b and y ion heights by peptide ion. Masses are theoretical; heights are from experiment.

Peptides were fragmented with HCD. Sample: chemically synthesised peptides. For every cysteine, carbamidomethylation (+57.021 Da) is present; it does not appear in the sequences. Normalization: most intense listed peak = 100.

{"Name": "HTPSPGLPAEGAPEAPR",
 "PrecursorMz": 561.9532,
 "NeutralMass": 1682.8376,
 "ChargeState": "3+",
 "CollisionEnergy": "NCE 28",
 "mz": [175.119, 239.114, 272.172, 285.156, 289.140, 320.674, 343.209, 345.682, 394.208, 423.199, 429.727, 472.251, 494.248, 497.751, 522.759, 558.278, 569.304, 577.273, 640.341, 690.357, 697.363, 826.405, 858.447, 897.442, 987.489, 994.495, 1044.511, 1115.548],
 "h": [1, 12, 6, 41, 2, 2, 12, 3, 24, 5, 6, 6, 4, 65, 7, 1, 100, 22, 10, 67, 55, 32, 8, 24, 3, 18, 7, 6],
 "label": ["y1", "b2", "y2", "y5(2+)", "b6(2+)", "y6(2+)", "y3", "b7(2+)", "b8(2+)", "b4", "b9(2+)", "y4", "b10(2+)", "y10(2+)", "b11(2+)", "b12(2+)", "y5", "b6", "y6", "b7", "y7", "y8", "b9", "y9", "b10", "y10", "b11", "b12"]}

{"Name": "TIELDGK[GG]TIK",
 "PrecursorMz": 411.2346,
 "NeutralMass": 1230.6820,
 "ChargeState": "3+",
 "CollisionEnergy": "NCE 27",
 "mz": [147.113, 215.139, 260.197, 302.195, 330.706, 344.182, 361.245, 388.219, 444.761, 457.266, 603.382, 660.404, 775.431, 871.452, 888.515, 1017.557],
 "h": [51, 100, 25, 7, 7, 10, 23, 10, 12, 5, 16, 30, 76, 6, 20, 5],
 "label": ["y1", "b2", "y2", "y4(2+)", "y5(2+)", "b3", "y3", "y6(2+)", "y7(2+)", "b4", "y4", "y5", "y6", "b7", "y7", "y8"]}

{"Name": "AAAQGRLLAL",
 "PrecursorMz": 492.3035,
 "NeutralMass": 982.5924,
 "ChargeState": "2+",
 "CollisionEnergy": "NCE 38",
 "mz": [132.102, 143.081, 203.139, 214.119, 278.154, 334.696, 342.177, 555.300, 585.408, 642.430, 668.384, 770.488, 781.468, 841.525, 852.505, 912.562],
 "h": [53, 96, 34, 11, 3, 3, 6, 32, 6, 100, 29, 74, 29, 94, 19, 11],
 "label": ["y1", "b2", "y2", "b3", "b6(2+)", "b7(2+)", "b4", "b6", "y5", "y6", "b7", "y7", "b8", "y8", "b9", "y9"]}

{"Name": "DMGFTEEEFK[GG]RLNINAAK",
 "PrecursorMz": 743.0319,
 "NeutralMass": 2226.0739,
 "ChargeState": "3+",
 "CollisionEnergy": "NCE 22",
 "mz": [147.113, 218.150, 247.075, 304.096, 403.230, 450.275, 451.165, 552.212, 571.344, 644.878, 709.399, 773.920, 838.442, 888.966, 962.500, 991.010, 1040.991, 1056.531],
 "h": [2, 1, 17, 24, 2, 3, 9, 4, 2, 4, 7, 16, 28, 97, 19, 100, 2, 2],
 "label": ["y1", "y2", "b2", "b3", "y4", "y8(2+)", "b4", "b5", "y9(2+)", "y10(2+)", "y11(2+)", "y12(2+)", "y13(2+)", "y14(2+)", "y15(2+)", "y16(2+)", "b17(2+)", "y17(2+)"]}

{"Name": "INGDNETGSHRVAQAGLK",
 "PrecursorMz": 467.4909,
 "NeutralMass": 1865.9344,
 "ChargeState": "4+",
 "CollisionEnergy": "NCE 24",
 "mz": [147.113, 228.134, 285.156, 375.216, 408.898, 421.764, 489.927, 514.226, 528.269, 533.809, 547.276, 562.320, 574.284, 585.291, 612.844, 643.268, 676.321, 677.365, 734.387, 791.900, 804.380, 820.411],
 "h": [6, 14, 1, 3, 11, 2, 10, 4, 7, 6, 90, 43, 24, 100, 47, 5, 1, 11, 15, 7, 3, 7],
 "label": ["y1", "b2", "b3", "y11(3+)", "y12(3+)", "y8(2+)", "y14(3+)", "b5", "y15(3+)", "y10(2+)", "y16(3+)", "y11(2+)", "b17(3+)", "y17(3+)", "y12(2+)", "b6", "b13(2+)", "y13(2+)", "y14(2+)", "y15(2+)", "b16(2+)", "y16(2+)"]}

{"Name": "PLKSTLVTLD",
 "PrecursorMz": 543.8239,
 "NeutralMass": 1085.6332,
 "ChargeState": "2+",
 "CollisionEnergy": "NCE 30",
 "mz": [134.045, 211.144, 247.129, 339.239, 348.177, 370.239, 420.763, 426.271, 477.305, 527.319, 640.403, 739.471, 840.519, 876.504, 989.588],
 "h": [9, 20, 100, 17, 25, 7, 50, 19, 18, 7, 30, 77, 82, 16, 6],
 "label": ["y1", "b2", "y2", "b3", "y3", "b7(2+)", "b8(2+)", "b4", "b9(2+)", "b5", "b6", "b7", "b8", "y8", "y9"]}

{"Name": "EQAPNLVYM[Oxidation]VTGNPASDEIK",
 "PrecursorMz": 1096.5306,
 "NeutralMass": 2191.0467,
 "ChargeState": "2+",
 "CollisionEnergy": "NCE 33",
 "mz": [147.113, 258.108, 260.197, 329.146, 389.239, 504.266, 591.298, 653.325, 752.394, 759.388, 873.431, 915.457, 930.453, 932.461, 967.980, 1031.500, 1062.492, 1130.569, 1277.604, 1440.667, 1539.736],
 "h": [12, 23, 12, 13, 9, 11, 21, 16, 13, 100, 16, 3, 43, 23, 4, 64, 4, 38, 27, 49, 14],
 "label": ["y1", "b2", "y2", "b3", "y3", "y4", "y5", "b6", "b7", "y7", "y8", "b8", "y9", "y17(2+)", "y18(2+)", "y10", "b9", "y11", "y12", "y13", "y14"]}